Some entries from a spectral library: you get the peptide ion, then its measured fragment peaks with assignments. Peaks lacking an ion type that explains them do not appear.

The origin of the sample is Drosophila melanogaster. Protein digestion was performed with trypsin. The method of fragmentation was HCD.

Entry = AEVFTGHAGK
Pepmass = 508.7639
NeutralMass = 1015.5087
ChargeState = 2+
#mz;norm. int.;ion
102.056;1190;E immonium
110.072;1335;H immonium
120.081;1799;F immonium
129.103;4050;y1-H2O
130.087;799;y1-NH3
147.113;1505;y1
173.093;5580;a2
201.088;9999;b2
204.135;696;y2
219.150;2003;int. VF-CO
247.145;716;int. VF
275.171;597;y3
300.156;1947;b3
412.231;640;y4
443.209;545;int. FTGH
469.253;2622;y5
699.362;1311;y7-H2O
717.371;7538;y7
816.441;4626;y8
$$$$
Estimated probability: 0.99